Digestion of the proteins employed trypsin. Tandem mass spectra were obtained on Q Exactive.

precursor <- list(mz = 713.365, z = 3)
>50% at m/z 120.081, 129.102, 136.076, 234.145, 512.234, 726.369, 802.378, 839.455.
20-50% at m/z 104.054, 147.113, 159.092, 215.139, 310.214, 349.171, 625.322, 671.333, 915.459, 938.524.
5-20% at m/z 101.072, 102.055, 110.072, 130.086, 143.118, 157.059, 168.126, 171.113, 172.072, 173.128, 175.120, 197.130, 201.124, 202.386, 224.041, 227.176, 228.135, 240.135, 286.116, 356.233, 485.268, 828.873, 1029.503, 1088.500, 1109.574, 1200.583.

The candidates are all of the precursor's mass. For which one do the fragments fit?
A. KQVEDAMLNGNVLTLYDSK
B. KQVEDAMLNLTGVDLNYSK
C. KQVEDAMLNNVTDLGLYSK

Candidate A, KQVEDAMLNGNVLTLYDSK.

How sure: near certain, 99%
Assigned peaks:
  839.455 y7
  802.378 b7
  726.369 y6
  129.102 y1-H2O
  136.076 imm(Y)
  234.145 y2
  512.234 y4
  120.081 b2-H2O^2+
  915.459 b8
  938.524 y8
  104.054 imm(M)
  349.171 y3
  147.113 y1
  625.322 y5
  215.139 internal LT
  671.333 b6
  240.135 b2-NH3
  130.086 y1-NH3
  1109.574 y10
  1200.583 b11
  1029.503 b9
  286.116 internal NGN
  172.072 internal NG
  228.135 internal QV
  356.233 b3
  485.268 b4
  101.072 imm(Q)
  197.130 internal LT-H2O
  102.055 imm(E)